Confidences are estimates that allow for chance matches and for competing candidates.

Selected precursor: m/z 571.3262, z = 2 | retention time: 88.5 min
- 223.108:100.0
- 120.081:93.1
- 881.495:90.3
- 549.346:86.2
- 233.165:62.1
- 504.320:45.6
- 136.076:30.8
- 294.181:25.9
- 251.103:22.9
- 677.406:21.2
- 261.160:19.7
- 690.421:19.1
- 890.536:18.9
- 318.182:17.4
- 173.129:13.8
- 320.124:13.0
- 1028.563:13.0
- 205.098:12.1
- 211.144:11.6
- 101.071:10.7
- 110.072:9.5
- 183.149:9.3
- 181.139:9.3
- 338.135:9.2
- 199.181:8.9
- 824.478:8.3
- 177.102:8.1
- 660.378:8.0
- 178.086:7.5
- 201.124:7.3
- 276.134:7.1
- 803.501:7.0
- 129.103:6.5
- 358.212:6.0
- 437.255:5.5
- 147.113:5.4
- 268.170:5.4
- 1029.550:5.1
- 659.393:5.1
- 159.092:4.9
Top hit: LFGFQPLASR(+6)
Conf.: very high
Other possibilities: n/a
Mods: a heavy SILAC label on R10; Elemental formula: C48[13C]6H82N14O13; Explained intensity: 57%; Bonds covered: 7 of 9; Protein match: 4-hydroxyphenylpyruvate dioxygenase-like protein (HPDL, Q96IR7); Location: 28-37; Protein's organism: Homo sapiens; Precursor neutral mass: 1140.638 Da
What each peak is:
mz,ion
101.07,imm. Q
120.08,imm. F
177.10,int. FG-CO
181.14,y1
183.15,int. PL-CO
205.10,int. FG
211.14,int. PL
233.17,a2
261.16,b2
268.17,y2
276.13,int. FQ
318.18,b3
549.35,y5
659.39,y6-H2O
660.38,y6-NH3
677.41,y6
824.48,y7
881.50,y8
1028.56,y9

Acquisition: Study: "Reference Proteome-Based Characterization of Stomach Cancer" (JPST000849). The sample was sourced from Homo sapiens. Gastric cancer cell lysates mixed with a heavy SILAC-labelled reference proteome, digested, peptides fractionated, and fractions analysed by LC-MS/MS on a Q Exactive. Sample conditions: strain: SNU-1; material: cells; health: stomach cancer; fraction: fraction 7. Protein cleavage by trypsin. Data were collected with HCD fragmentation on Q Exactive.